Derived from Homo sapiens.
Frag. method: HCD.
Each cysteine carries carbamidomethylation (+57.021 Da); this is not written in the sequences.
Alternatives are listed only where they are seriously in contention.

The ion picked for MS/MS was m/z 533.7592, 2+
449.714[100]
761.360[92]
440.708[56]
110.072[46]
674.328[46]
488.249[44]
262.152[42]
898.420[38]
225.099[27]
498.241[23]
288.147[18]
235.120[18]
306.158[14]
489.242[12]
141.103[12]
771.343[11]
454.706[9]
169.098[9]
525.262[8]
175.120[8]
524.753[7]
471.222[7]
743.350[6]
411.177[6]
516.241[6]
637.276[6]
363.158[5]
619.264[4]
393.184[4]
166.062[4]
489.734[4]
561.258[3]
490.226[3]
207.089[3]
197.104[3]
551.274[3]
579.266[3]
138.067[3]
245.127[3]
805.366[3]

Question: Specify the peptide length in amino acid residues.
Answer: 9 residues long.

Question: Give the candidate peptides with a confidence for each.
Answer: APHSWPESR
Confidence: confident
Alternatives: -

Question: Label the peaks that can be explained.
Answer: {"175.120": "y(1) +R", "262.152": "y(2) +S", "488.249": "y(4) +PE", "674.328": "y(5) +W", "761.360": "y(6) +S", "898.420": "y(7) +H", "449.714": "y(7)++", "498.241": "y(8)++ +P", "169.098": "b(2) +AP", "306.158": "b(3) +H", "579.266": "b(5) +SW", "805.366": "b(7) +PE", "245.127": "y(2)-NH3", "471.222": "y(4)-NH3", "743.350": "y(6)-H2O", "440.708": "y(7)-H2O++", "288.147": "b(3)-H2O", "561.258": "b(5)-H2O", "141.103": "a(2)", "551.274": "a(5)", "524.753": "precursor-H2O++", "197.104": "int(HS-CO)", "207.089": "int(HS-H2O)", "225.099": "int(HS)", "235.120": "int(PH)", "411.177": "int(HSW)", "110.072": "immonium H"}

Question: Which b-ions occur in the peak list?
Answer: b2, b3, b5 and b7.

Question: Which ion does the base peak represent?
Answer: The peak at m/z 449.714 is y(7)++: the last 7 residues (HSWPESR), charge 2+.

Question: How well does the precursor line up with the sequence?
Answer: Referenced to the computed m/z of 533.7569, the error is +4.4 ppm.

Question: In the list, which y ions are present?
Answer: y1, y2, y4, y5, y6, y7 and y8.